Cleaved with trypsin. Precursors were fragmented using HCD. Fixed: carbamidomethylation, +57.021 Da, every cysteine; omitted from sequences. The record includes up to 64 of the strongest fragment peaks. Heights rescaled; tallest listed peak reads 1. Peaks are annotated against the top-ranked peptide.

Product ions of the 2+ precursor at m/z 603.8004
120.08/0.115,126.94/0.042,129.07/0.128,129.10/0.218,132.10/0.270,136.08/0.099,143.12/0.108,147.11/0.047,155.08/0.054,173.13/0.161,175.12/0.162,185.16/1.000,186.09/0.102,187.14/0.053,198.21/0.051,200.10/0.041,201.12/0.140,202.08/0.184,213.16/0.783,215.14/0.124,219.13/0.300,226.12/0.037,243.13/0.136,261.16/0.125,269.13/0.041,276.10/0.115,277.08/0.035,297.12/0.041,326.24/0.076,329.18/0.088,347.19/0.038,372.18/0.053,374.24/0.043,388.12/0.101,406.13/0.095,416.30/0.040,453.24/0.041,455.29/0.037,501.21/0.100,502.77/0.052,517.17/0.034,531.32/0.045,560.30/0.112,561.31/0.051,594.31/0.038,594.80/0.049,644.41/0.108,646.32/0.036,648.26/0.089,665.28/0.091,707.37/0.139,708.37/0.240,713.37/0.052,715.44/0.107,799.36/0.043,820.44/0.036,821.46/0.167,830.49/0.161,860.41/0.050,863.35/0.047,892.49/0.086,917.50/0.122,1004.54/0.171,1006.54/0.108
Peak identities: 132.10: y1, 185.16: a2, 201.12: y2-H2O, 213.16: b2, 219.13: y2, 326.24: b3, 329.18: y3-H2O, 347.19: y3, 372.18: int. LEE, 388.12: int. EEM(+15.99)-H2O, 406.13: int. EEM(+15.99), 455.29: b4, 594.80: p-H2O(2+), 713.37: b6, 860.41: b7, 863.35: y7-H2O
Hits:
#1 IVLEEEM(+15.99)QSL	0.99
Elemental formula: C51H87N11O20S
Precursor error: +1.1 ppm
Intensity explained: 42%
Backbone bonds with an ion: 7 of 9
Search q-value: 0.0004
Residues whose order the peaks leave open: I1-V2